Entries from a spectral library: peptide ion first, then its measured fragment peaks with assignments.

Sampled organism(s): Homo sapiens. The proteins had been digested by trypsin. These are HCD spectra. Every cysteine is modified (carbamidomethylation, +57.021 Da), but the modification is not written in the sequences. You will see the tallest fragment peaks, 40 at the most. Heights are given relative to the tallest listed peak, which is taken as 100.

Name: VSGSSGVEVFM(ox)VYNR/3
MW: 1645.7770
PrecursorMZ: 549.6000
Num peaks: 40
120.08 92 immonium F
129.10 29
136.08 29 immonium Y
159.11 25 a2
175.12 18 y1
181.10 12
187.11 27 b2
204.13 12
214.09 31
219.15 11
239.10 9
286.14 9 int GVE
289.16 23 y2
295.11 9 int FM(ox)
328.16 11
351.20 74
391.71 9
452.22 88 y3
457.21 22 b6-18
462.24 11
475.21 11 b6
531.29 34
551.30 100 y4
568.24 11
579.31 9
634.34 50 y5-64
655.36 10
685.31 20 b8-18
698.33 71 y5
703.33 42 b8
781.40 71 y6-64
802.40 12 b9
845.40 68 y6
865.38 9
869.49 24
880.47 10 y7-64
944.47 30 y7
1009.50 23
1073.51 31 y8
1074.53 20
Confidence: probable

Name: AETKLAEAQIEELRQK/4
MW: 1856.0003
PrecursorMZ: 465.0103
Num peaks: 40
101.07 10 immonium Q
102.06 32 immonium E
110.07 40
120.08 29
127.08 11
129.07 8
129.10 100 y1-18
130.07 10
130.09 35 y1-17
136.08 35
147.11 48 y1
155.08 19
157.13 10
159.09 10
173.09 41 a2
173.13 12
185.13 9
197.13 9
200.10 9
201.09 22 b2
201.12 13
230.15 11
251.10 24
253.09 8
262.14 13
319.20 9
435.73 15
458.27 10 y7^2
513.29 8 y8-18^2
513.79 16 y8-17^2
544.36 11 y4
557.81 8 y9^2
574.77 15
618.36 9
657.86 17 y11^2
673.40 13 y5
714.40 15 y12^2
714.90 17 y12^2 M+1
802.45 24 y6
915.52 10 y7
Confidence: secure